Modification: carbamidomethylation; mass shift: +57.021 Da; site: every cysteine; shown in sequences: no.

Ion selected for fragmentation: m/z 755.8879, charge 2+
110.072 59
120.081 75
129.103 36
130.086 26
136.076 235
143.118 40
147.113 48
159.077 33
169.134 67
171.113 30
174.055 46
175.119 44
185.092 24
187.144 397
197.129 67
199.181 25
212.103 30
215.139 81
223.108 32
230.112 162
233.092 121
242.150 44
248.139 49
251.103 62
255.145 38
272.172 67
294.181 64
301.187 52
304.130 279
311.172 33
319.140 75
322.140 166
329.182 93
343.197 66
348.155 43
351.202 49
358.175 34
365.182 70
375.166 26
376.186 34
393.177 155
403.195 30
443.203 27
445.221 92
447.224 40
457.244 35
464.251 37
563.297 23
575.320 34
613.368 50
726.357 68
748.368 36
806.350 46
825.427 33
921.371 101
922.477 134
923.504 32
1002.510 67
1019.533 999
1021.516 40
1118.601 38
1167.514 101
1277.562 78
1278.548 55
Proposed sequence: YSAAVPPVYTW(kyn)PR
Reliability: strong
Mods: oxidation to kynurenine on W11 | Molecular formula: C72H103N17O19 | Theoretical neutral mass: 1509.7616 Da | Intensity explained: 64% | Neutral mass: 1509.761 Da
Peak identities: 136.08 immonium Y; 143.12 int(AV-CO); 159.08 int(SA); 169.13 int(VP-CO); 171.11 int(AV); 175.12 y1; 197.13 int(VP); 212.10 int(SAA-H2O); 223.11 a2; 230.11 int(SAA); 233.09 b2-H2O; 242.15 int(AAV); 251.10 b2; 255.15 y2-NH3; 272.17 y2; 294.18 int(VPP); 304.13 b3-H2O; 322.14 b3; 329.18 int(SAAV); 365.18 a4; 375.17 b4-H2O; 393.18 b4; 445.22 y3-NH3; 457.24 int(PPVY); 563.30 y4; 726.36 y5; 748.37 int(PPVYTW(kyn)); 825.43 y6; 922.48 y7; 1002.51 y8-NH3; 1019.53 y8; 1118.60 y9

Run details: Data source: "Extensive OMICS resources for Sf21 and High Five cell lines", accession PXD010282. Species listed for the study: Spodoptera frugiperda and Trichoplusia ni. Sample conditions: strain: Sf21; material: cells; extract: tryptic peptides, high pH reversed-phase prefractionated; method: MaxQuant Andromeda peak list, HCD FTMS. Proteolytic enzyme: trypsin. Fragment m/z values are singly charged equivalents where a charge could be assigned, and as recorded otherwise.